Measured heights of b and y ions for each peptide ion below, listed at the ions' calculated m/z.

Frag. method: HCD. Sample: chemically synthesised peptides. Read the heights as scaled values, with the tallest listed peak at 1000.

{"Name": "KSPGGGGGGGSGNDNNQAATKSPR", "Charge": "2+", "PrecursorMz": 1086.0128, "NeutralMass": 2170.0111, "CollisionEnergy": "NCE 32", "mzs": [978.449, 1021.965, 970.434, 359.204, 272.172, 588.346, 730.421, 1085.461, 487.299, 659.383, 858.479, 929.923, 1201.592, 175.119, 901.412, 1372.656, 1459.688, 1516.710, 1573.731, 1630.753], "intensities": [1000, 233, 209, 186, 116, 93, 93, 93, 70, 70, 47, 47, 47, 23, 23, 23, 23, 23, 23, 23], "ion": ["y22^2+", "y23^2+", "b13", "y3", "y2", "y5", "y7", "b14", "y4", "y6", "y8", "y21^2+", "y11", "y1", "y20^2+", "y13", "y14", "y15", "y16", "y17"]}

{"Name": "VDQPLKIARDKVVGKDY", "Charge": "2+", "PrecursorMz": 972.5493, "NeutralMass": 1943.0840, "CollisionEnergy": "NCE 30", "mzs": [865.514, 882.012, 824.499, 801.472, 482.225, 731.941, 1462.874, 581.293, 1363.806, 682.406, 1136.642, 1150.621, 1264.737, 1263.706, 1601.937, 343.161, 808.456, 425.203, 680.361, 760.451, 1391.801, 794.477, 923.483, 632.872, 923.015, 1079.584, 215.103, 440.214, 1021.615, 553.298, 1504.885, 681.393, 696.404], "intensities": [1000, 900, 860, 590, 460, 320, 320, 270, 240, 200, 190, 190, 190, 180, 170, 160, 160, 120, 120, 110, 110, 100, 100, 80, 80, 80, 70, 60, 60, 50, 50, 40, 40], "ion": ["b8", "b16^2+", "b15^2+", "y14^2+", "y4", "b13^2+", "b13", "y5", "b12", "b12^2+", "b10", "y10", "b11", "y11", "y14", "b3", "y7", "y3", "y6", "b14^2+", "y12", "b7", "y8", "b11^2+", "y16^2+", "y9", "b2", "b4", "b9", "b5", "y13", "b6", "y12^2+"]}

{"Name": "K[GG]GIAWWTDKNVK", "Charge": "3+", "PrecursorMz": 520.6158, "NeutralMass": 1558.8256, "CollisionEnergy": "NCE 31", "mzs": [704.394, 659.351, 670.367, 603.346, 890.473, 574.298, 484.288, 445.740, 147.113, 352.701, 630.840, 488.319, 538.780, 413.251, 360.224, 244.663, 1076.552, 707.367, 856.446, 300.167, 657.833, 246.181, 302.177, 600.812, 1147.589, 479.251, 1072.521, 335.687], "intensities": [1000, 600, 500, 380, 350, 290, 270, 240, 230, 230, 190, 180, 180, 140, 110, 90, 90, 80, 80, 70, 70, 40, 40, 40, 40, 30, 30, 20], "ion": ["y6", "y11^2+", "b5", "y5", "y7", "y9^2+", "b4", "y7^2+", "y1", "y6^2+", "y10^2+", "y4", "y8^2+", "b3", "y3", "y4^2+", "y8", "b11^2+", "b6", "b2", "b10^2+", "y2", "y5^2+", "b9^2+", "y9", "b7^2+", "b8", "b5^2+"]}

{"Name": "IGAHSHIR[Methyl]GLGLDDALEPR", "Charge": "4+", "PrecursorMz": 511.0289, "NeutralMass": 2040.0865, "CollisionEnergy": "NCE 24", "mzs": [728.886, 764.405, 514.298, 272.172, 401.214, 486.260, 671.373, 447.918, 613.859, 257.653, 509.939, 557.317, 585.336, 820.947, 643.341, 700.362, 293.171, 175.119, 350.685, 528.807, 603.300], "intensities": [1000, 980, 560, 500, 500, 450, 240, 180, 140, 120, 120, 120, 110, 110, 60, 60, 40, 30, 30, 30, 10], "ion": ["b14^2+", "b15^2+", "y4", "y2", "y3", "b14^3+", "b13^2+", "b13^3+", "b12^2+", "y4^2+", "b15^3+", "b11^2+", "y5", "b16^2+", "y18^3+", "y6", "y5^2+", "y1", "y6^2+", "b10^2+", "b6"]}